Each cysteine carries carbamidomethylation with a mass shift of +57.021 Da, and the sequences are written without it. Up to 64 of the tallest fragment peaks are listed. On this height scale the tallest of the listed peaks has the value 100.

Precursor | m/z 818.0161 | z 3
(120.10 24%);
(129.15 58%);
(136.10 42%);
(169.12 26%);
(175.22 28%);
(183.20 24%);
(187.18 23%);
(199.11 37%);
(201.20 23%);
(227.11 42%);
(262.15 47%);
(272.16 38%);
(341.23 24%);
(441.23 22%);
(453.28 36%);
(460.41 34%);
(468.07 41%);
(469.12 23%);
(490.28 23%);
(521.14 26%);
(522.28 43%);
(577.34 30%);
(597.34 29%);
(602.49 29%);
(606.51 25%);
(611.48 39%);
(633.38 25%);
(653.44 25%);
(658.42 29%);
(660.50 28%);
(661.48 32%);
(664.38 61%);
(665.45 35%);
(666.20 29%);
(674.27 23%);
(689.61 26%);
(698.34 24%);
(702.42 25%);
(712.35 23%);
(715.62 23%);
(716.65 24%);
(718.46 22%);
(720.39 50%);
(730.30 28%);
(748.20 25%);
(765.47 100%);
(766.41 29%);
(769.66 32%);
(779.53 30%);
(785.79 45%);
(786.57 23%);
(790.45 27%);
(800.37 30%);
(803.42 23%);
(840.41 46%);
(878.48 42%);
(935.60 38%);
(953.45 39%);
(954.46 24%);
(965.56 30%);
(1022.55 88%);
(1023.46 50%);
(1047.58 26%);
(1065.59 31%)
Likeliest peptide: RNSEGS(ph)ELSCTEGSLTSSLDSR
Probability: 55%
Lower-ranked matches: RNS(ph)EGSELSCTEGSLTSSLDSR, 40%
Too few site-determining ions to place the modification firmly.
Protein's organism: Homo sapiens
Annotated peaks (first sequence): 765.47 (y7), 1022.55 (y10), 664.38 (y6), 129.15 (a1), 1023.46 (y10 iso1), 262.15 (y2), 840.41 (b7), 785.79 (prec-H3PO4^3), 878.48 (y8), 136.10 (b2^2), 953.45 (b8), 665.45 (y6 iso1), 577.34 (y5), 965.56 (y9), 766.41 (y7 iso1), 602.49 (b11-H3PO4^2), 175.22 (y1), 954.46 (b8 iso1), 341.23 (b3-NH3), 490.28 (y4)

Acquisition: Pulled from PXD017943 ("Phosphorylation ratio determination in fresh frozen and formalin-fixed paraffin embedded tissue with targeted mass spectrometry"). Taxonomy: Homo sapiens. Sample conditions: material: fresh frozen brain tissue; clinical group: normal brain. Note that the instrument was Orbitrap Fusion Lumos. Low-resolution MS/MS; allow 0.5 m/z on fragment masses.